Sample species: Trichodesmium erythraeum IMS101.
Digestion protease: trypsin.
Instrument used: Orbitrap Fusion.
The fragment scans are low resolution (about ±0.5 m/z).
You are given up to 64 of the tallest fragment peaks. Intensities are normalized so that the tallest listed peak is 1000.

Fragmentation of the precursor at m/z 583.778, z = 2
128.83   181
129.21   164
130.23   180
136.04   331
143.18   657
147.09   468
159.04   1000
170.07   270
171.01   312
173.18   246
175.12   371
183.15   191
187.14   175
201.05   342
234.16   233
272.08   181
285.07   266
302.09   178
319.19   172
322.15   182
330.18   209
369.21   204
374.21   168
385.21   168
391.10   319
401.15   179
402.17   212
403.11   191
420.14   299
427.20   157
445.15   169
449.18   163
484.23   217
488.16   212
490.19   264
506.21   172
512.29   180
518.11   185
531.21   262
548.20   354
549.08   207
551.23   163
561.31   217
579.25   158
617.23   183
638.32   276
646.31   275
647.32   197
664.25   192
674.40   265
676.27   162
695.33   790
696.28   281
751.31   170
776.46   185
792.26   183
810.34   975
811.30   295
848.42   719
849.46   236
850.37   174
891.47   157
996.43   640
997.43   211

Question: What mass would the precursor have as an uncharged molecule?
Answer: The expression (m/z − 1.00728) × 2 evaluates to 1165.541 Da.

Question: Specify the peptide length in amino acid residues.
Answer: Number of residues: 10.

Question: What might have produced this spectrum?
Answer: AVWDFQDASK
How sure: 99%

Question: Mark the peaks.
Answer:
a2 143.18
y1 147.09
immonium W 159.04
b2 171.01
y2 234.16
y4-H2O 402.17
y4 420.14
y5-NH3 531.21
y5 548.20
y6 695.33
y6 isotope 696.28
y7 810.34
y7 isotope 811.30
y8 996.43
y8 isotope 997.43

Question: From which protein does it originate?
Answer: S-layer region-like (Tery_0372, Q119I3), residues 303 to 312.

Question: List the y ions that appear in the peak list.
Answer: y1, y2, y4, y5, y6, y7 and y8.